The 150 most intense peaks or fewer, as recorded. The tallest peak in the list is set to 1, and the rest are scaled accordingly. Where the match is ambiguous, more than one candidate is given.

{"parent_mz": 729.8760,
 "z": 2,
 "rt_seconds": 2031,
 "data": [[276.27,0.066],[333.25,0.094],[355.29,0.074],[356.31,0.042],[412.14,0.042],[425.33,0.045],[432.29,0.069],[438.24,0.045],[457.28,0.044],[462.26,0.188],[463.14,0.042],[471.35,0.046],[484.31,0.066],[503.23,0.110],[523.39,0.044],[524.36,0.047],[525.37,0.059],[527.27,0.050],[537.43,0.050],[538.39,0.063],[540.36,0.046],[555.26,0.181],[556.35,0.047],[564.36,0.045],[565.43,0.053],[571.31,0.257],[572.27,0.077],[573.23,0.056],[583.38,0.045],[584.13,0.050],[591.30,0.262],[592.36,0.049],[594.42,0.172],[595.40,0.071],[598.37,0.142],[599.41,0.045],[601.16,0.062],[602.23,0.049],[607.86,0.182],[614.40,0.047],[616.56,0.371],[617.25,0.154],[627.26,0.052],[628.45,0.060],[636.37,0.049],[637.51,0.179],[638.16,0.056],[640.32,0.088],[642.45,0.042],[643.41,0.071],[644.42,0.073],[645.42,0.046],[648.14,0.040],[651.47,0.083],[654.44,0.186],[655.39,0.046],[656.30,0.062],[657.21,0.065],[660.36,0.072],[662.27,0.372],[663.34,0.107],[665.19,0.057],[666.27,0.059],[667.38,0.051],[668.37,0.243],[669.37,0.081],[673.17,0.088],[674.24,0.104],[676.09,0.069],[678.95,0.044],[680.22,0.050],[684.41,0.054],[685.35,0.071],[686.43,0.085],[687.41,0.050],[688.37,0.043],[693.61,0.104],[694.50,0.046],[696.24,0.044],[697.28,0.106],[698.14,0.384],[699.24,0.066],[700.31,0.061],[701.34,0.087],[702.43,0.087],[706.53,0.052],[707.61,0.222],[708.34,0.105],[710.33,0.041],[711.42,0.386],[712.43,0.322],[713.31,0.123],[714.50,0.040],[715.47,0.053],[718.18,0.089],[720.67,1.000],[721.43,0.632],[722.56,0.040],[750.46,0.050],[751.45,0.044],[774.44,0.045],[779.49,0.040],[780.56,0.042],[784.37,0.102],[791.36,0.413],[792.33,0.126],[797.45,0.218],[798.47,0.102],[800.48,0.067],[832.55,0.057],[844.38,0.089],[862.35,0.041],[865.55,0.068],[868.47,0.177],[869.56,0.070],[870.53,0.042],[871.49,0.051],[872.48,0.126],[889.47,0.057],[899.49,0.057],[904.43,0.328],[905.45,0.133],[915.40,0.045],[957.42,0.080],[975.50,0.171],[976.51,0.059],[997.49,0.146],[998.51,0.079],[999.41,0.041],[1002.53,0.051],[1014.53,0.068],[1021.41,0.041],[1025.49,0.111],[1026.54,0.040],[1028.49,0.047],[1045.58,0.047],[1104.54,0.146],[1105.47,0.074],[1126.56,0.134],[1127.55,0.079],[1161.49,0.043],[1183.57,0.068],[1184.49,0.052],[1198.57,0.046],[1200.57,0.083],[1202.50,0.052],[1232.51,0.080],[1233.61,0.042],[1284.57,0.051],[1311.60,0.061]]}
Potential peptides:
  LLQEALEAEERGT (confidence 99%)
Mods: none
Precursor mass error: +0.9 ppm
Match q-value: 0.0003
Order not shown by the fragments: R11-T13
Annotation:
333.25: y3
355.29: b3
462.26: y4
463.14: y4 isotope
484.31: b4
527.27: a5
555.26: b5
556.35: b5 isotope
591.30: y5
592.36: y5 isotope
616.56: y11 2+
651.47: b6-NH3
662.27: y6
663.34: y6 isotope
668.37: b6
669.37: b6 isotope
720.67: precursor-H2O 2+
779.49: b7-H2O
791.36: y7
792.33: y7 isotope
797.45: b7
798.47: b7 isotope
868.47: b8
869.56: b8 isotope
904.43: y8
905.45: y8 isotope
957.42: y9-H2O
975.50: y9
976.51: y9 isotope
997.49: b9
998.51: b9 isotope
1104.54: y10
1105.47: y10 isotope
1126.56: b10
1127.55: b10 isotope
1232.51: y11
1233.61: y11 isotope

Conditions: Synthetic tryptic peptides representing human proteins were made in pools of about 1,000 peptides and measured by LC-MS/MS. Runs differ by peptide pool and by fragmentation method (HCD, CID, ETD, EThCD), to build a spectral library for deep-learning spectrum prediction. Experimental condition: run type: standard; material: synthetic tryptic peptide pool. These are CID spectra acquired on Orbitrap Fusion ETD. Low-resolution MS/MS; allow 0.5 m/z on fragment masses. Material: synthetic peptides.